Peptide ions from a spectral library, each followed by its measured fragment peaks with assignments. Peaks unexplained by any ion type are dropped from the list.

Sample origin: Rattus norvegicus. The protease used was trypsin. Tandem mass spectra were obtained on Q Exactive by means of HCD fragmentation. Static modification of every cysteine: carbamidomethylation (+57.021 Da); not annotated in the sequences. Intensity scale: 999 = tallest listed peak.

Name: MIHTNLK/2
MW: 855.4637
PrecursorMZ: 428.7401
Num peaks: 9
147.112 497 y(1)
217.137 999 a(2)
245.129 103 b(2)
260.195 85 y(2)
306.676 143 y(5)^2+
374.239 112 y(3)
475.288 260 y(4)
612.350 419 y(5)
725.430 82 y(6)
Probability: 99%

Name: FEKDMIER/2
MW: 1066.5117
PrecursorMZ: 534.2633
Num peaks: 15
158.093 90 y(1)-NH3
175.119 687 y(1)
249.123 800 a(2)
277.118 218 b(2)
304.161 384 y(2)
332.163 273 y(5)^2+
387.695 100 y(6)-NH3^2+
396.210 149 y(6)^2+
417.249 164 y(3)
520.238 91 b(4)
548.286 473 y(4)
663.313 992 y(5)
746.364 102 b(6)-H2O
791.406 999 y(6)
920.454 317 y(7)
Probability: 99%